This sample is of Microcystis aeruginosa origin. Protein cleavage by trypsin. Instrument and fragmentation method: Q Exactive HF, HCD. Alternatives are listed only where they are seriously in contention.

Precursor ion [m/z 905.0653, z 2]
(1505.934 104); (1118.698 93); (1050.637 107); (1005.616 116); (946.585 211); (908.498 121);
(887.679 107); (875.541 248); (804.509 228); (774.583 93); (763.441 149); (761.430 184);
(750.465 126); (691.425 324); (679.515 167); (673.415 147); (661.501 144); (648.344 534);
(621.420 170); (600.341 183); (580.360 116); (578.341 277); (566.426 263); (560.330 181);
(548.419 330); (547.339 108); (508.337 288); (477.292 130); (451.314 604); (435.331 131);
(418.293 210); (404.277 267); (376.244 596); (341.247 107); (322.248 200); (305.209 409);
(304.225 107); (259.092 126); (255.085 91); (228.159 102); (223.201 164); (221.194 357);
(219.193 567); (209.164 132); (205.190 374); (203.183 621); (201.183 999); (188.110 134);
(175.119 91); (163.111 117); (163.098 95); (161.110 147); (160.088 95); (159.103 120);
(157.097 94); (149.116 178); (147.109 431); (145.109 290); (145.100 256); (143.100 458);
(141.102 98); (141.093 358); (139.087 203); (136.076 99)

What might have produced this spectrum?
[iTRAQ8plex]-ATTILAAIELGK[iTRAQ8plex]
How sure: secure

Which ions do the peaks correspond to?
451.31 → y1
376.24 → b1
305.21 → cleaved tag
691.43 → b4
508.34 → y2
578.34 → b3
875.54 → b6
804.51 → b5
946.59 → b7
560.33 → b3-H2O
621.42 → y3
673.42 → b4-H2O
477.29 → b2
750.47 → y4
1005.62 → y7
1118.70 → y8

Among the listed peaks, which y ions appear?
y1, y2, y3, y4, y7 and y8.